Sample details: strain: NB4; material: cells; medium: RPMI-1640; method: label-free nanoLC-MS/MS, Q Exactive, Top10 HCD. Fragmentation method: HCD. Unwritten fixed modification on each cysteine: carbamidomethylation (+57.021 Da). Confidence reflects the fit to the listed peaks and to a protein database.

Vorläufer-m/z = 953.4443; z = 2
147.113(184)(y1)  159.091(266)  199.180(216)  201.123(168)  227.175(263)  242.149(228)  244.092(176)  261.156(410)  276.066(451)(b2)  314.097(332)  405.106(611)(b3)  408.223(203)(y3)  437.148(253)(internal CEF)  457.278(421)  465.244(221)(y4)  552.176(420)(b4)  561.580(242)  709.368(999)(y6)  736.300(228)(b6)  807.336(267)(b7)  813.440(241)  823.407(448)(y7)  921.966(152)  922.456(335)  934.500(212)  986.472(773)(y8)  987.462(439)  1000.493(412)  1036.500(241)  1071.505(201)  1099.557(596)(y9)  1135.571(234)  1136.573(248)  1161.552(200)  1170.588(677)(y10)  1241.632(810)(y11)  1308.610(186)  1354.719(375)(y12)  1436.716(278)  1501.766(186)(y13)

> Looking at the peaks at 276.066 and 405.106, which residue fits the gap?
Spacing 129.040 -> glutamate (E), residue mass 129.043.

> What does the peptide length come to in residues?
16 amino acid residues.

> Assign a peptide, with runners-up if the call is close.
DCEFLAALYNPFGNFK, 0.99

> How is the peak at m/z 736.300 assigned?
m/z 736.300 = b6; the first 6 residues (DCEFLA), charge 1+.

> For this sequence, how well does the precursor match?
The theoretical value, m/z 953.4456, yields a relative error of -1.4 ppm.

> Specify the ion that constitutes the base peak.
Identity of m/z 709.368: y6 - the last 6 residues (PFGNFK), charge 1+.

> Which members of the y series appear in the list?
y1, y3, y4, y6, y7, y8, y9, y10, y11, y12 and y13.